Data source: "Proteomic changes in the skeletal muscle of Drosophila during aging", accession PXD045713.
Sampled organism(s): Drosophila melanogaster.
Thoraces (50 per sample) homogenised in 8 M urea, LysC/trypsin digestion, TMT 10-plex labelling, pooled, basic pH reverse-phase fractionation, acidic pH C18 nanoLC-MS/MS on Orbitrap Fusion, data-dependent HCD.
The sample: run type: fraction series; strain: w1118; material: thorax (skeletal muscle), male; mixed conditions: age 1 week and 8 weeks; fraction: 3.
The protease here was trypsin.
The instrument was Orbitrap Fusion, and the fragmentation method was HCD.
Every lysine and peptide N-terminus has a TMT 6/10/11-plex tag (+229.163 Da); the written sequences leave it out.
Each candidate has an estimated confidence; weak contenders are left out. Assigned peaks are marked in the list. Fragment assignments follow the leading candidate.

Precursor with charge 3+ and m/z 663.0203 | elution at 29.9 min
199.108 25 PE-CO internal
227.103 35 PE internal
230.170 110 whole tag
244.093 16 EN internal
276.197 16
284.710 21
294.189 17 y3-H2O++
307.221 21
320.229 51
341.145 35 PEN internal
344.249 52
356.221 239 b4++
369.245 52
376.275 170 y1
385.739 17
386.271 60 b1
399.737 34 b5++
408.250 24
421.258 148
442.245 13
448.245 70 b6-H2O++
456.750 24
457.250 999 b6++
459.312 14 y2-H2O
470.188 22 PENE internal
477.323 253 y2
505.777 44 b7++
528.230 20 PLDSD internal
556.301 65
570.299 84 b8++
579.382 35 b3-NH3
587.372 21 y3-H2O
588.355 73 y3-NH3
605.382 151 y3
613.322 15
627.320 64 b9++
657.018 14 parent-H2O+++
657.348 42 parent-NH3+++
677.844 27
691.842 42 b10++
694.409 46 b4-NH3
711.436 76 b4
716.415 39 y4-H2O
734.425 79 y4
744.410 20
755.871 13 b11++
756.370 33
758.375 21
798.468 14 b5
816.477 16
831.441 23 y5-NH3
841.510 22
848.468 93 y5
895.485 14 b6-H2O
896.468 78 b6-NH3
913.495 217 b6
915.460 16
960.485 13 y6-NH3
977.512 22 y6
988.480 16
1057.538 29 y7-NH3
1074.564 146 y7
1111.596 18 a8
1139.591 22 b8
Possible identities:
1) RPLDSDPENEQTK (prob. 0.99)
PTMs: only the fixed ones; Calculated mass: 1986.0424 Da; Matched intensity: 84%; Backbone bonds with an ion: 10 of 12; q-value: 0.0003; Observed mass: 1986.039 Da